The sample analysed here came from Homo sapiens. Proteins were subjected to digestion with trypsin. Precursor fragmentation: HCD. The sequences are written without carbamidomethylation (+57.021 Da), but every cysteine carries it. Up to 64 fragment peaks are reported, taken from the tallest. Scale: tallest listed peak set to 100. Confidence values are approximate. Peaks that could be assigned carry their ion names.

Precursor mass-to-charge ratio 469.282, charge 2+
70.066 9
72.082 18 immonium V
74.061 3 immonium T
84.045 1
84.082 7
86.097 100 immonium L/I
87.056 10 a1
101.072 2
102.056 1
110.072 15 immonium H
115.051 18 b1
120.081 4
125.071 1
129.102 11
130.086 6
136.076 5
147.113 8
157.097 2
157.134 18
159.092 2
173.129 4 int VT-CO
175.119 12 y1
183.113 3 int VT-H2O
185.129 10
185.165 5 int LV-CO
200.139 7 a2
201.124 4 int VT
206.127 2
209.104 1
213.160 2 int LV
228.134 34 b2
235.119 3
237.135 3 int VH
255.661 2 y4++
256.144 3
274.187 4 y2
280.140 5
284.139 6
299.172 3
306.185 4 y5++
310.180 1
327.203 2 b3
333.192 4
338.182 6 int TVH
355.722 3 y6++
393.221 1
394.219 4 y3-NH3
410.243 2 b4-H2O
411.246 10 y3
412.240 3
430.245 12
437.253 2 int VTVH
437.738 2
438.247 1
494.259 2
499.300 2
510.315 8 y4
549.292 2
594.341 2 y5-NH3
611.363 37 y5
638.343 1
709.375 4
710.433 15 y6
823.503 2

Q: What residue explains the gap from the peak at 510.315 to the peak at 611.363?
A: The match is threonine (T): gap 101.048, residue mass 101.048.

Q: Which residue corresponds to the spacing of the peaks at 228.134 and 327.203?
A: It works out to 99.069, which fits valine (V) (residue mass 99.068).

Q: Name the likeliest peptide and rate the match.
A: [+43.0058]-ALVTVHVR
Match confidence: 0.99
Other possibilities: none close

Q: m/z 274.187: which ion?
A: The ion at m/z 274.187 is y2, corresponding to the last 2 residues (VR), charge 1+.

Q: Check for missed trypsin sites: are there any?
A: It has none.

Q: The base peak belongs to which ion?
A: m/z 86.097 corresponds to immonium L/I, i.e. the immonium ion of leucine or isoleucine.